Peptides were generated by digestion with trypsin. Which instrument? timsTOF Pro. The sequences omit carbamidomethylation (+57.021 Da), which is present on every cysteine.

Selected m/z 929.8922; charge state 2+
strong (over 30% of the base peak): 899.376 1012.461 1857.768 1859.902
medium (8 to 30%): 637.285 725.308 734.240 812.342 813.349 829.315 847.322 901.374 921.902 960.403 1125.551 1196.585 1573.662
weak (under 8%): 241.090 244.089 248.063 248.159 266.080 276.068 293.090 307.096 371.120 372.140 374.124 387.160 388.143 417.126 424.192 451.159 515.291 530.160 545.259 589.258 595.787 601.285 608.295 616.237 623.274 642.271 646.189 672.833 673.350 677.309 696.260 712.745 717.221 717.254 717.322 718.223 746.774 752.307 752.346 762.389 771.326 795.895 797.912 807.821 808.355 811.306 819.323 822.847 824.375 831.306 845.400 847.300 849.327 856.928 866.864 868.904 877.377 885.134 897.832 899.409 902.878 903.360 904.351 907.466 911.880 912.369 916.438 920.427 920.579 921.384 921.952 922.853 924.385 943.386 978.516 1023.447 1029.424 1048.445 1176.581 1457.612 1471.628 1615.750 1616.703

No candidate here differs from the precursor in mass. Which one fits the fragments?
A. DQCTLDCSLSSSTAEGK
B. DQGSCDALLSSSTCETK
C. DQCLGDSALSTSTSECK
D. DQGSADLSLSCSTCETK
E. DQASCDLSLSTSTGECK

The answer is B.

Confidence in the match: near certain
Fragment annotation: 899.376: y8, 1012.461: y9, 847.322: b8, 734.240: b7, 960.403: b9, 725.308: y6, 829.315: b8-H2O, 1125.551: y10, 1196.585: y11, 812.342: y7, 1471.628: y13, 819.323: a8, 530.160: b5-H2O, 808.355: y15++, 921.384: precursor-NH3++, 248.159: y2, 371.120: b4-NH3, 771.326: y14-NH3++, 646.189: b6-NH3, 717.221: b7-NH3, 388.143: b4, 943.386: b9-NH3, 244.089: b2, 1029.424: b10-H2O